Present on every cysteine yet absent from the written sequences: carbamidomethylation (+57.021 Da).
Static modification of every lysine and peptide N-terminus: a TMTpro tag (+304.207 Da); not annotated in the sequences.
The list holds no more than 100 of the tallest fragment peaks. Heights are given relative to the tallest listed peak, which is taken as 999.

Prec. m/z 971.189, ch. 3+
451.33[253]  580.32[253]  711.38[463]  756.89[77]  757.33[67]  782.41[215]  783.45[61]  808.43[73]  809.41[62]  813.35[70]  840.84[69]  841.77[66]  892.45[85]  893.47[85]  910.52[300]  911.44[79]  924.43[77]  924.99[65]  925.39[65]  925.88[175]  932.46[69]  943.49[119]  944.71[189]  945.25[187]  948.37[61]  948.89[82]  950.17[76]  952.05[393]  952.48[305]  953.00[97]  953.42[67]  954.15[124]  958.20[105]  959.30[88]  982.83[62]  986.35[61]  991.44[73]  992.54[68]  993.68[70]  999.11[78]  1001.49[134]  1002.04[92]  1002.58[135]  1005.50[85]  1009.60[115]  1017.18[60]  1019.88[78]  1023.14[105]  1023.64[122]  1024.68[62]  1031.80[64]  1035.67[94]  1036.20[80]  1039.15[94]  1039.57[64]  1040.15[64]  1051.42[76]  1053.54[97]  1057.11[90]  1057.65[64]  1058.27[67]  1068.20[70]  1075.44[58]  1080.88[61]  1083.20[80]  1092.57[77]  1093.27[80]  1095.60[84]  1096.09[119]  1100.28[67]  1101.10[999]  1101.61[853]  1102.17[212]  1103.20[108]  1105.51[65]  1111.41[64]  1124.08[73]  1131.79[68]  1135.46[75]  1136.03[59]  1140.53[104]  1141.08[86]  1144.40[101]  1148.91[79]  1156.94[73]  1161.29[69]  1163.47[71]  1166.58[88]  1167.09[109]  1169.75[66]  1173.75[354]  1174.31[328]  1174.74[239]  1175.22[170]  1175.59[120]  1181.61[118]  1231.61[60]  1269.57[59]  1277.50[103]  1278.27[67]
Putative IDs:
- IYNLGTGTGYSVLQMVQAMEK: 0.99
Mods: only the fixed ones | Calculated mass: 2910.5480 Da | Matched intensity: 33% | Bond coverage: 10 of 20 | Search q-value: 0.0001 | Source protein: UDP-glucose 4-epimerase (GALE, Q14376) | Position in protein: 266-286 | Species: Homo sapiens
Labelled peaks:
451.33  y1
580.32  y2
711.38  y3
782.41  y4
783.45  y4 isotope
808.43  b4
892.45  y5-18
910.52  y5
911.44  y5 isotope
945.25  y14^2
952.05  b15^2
1001.49  b16^2
1005.50  b7-18
1009.60  y6
1023.64  b7
1024.68  b7 isotope
1101.10  b18^2
1140.53  y7
1167.09  b19^2
1181.61  b9

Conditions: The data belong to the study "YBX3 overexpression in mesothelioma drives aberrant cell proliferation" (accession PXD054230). Sample: Homo sapiens. Recorded for this sample: material: cultured cells; mixed conditions: mesothelioma patient-derived cell lines 7T, 8T, 13T and healthy primary control cells. Cleavage enzyme: trypsin. Peptides were fragmented with CID and the spectra were recorded on Orbitrap Fusion Lumos. Low-resolution MS/MS; allow 0.5 m/z on fragment masses.